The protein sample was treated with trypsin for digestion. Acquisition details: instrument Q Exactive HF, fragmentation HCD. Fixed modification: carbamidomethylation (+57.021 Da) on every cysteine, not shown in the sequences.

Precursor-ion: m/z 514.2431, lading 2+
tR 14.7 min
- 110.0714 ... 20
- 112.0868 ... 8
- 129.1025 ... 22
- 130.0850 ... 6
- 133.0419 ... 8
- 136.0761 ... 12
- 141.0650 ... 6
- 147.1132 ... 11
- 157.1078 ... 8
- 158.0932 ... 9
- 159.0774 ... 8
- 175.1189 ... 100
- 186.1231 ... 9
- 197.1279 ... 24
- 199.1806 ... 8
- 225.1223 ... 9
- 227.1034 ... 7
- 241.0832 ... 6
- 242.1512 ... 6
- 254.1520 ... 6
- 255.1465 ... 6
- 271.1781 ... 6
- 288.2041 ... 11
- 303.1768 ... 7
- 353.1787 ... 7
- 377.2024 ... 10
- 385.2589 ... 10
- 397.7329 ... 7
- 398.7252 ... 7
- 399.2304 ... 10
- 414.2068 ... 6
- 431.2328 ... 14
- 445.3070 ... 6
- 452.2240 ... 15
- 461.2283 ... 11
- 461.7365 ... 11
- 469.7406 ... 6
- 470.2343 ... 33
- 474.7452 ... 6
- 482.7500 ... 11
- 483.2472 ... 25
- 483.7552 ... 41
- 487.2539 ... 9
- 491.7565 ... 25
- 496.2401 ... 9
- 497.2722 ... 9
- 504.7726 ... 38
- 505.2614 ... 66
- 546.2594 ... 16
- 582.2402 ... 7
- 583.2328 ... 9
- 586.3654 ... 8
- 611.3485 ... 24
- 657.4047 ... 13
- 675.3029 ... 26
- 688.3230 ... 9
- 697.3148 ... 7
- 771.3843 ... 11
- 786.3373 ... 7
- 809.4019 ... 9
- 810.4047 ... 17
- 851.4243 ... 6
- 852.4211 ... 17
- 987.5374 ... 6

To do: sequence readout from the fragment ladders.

A precursor at m/z 514.2431 with charge 2+ means a neutral mass of 1026.472 Da.

The y ions, taken from the C-terminus, build up from water plus a proton (19.018):
y1 175.1189: +156.1011 = R
y2 303.1768: +128.0579 = Q
y3 431.2328: +128.0560 = Q
y4 546.2594: +115.0266 = D
y5 675.3029: +129.0435 = E
From the final y ion to the whole peptide (MH+): 352.18 = a gap (residues unknown)

With a proton (1.007) as the starting point, the b ladder from the N-terminus reads:
b? 225.1223: +224.1150 = a gap (residues unknown)
b? 353.1787: +128.0564 = Q

Partial sequence: [gap 224.1150]QEDQQR.

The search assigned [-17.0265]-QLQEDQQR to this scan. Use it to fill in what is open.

224.1150 = [-17.0265]-QL (calculated 224.116)
The peptide's calculated mass is 1026.473 Da.

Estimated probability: 99%
Identified fragments:
175.1189,y1
675.3029,y5
197.1279,a2
546.2594,y4
431.2328,y3
158.0932,y1-NH3
225.1223,b2
112.0868,Imm-R-NH3
157.1078,y1-H2O
786.3373,y6-NH3
303.1768,y2
353.1787,b3
414.2068,y3-NH3